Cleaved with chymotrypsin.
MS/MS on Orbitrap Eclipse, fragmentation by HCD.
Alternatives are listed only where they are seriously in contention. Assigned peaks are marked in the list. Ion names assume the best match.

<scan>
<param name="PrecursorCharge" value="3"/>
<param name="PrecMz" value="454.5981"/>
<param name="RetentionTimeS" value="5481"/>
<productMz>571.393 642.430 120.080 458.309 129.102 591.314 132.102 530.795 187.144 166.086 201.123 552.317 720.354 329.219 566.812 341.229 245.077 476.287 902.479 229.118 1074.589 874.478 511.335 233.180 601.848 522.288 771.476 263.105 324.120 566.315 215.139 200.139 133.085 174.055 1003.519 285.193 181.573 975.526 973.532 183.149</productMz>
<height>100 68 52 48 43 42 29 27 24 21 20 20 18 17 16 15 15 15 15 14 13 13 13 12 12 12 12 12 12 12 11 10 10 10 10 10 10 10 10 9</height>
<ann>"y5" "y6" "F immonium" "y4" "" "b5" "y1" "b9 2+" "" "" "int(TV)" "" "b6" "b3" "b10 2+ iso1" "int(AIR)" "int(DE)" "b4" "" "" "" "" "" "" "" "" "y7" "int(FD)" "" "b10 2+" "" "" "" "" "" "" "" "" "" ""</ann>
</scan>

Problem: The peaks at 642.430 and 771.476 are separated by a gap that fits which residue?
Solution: That is a gap of 129.046, so it matches glutamate (E) (residue mass 129.043).

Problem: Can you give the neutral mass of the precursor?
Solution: Neutral mass = 3 × (m/z − 1.00728) = 1360.772 Da.

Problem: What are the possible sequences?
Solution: KTVFDEAIRAVL 0.99

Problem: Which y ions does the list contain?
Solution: y1, y4, y5, y6 and y7.

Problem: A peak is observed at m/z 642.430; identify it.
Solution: m/z: 642.430 | Ion: y6 | Description: the last 6 residues (AIRAVL), charge 1+